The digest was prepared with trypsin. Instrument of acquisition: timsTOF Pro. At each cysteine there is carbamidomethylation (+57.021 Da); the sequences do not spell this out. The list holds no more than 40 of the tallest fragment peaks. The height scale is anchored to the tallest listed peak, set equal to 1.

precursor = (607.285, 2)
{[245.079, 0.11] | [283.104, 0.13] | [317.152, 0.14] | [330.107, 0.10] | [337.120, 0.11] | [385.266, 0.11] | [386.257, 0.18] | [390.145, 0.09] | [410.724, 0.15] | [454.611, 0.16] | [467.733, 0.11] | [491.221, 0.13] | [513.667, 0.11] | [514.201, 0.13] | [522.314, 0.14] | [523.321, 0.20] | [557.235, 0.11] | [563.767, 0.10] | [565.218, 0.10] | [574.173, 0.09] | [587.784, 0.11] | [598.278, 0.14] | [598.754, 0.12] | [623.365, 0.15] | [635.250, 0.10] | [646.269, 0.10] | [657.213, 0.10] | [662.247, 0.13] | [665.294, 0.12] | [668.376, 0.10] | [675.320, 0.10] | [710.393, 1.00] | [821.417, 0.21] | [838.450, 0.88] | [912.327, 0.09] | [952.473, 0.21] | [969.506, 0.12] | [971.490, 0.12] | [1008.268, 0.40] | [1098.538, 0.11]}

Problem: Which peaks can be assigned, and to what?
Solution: y4 at 522.314, y5 at 623.365, y6 at 710.393, y7 at 838.450, y8 at 969.506, y9 at 1098.538, b2 at 245.079, y7-17 at 821.417, y7-18^2 at 410.724, y8-17 at 952.473, b5-17 at 574.173, precursor-18^2 at 598.278

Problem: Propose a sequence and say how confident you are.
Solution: {"DEMQSTHPIR": "99%"}

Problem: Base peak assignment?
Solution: That peak, m/z 710.393, is y6: the last 6 residues (STHPIR), charge 1+.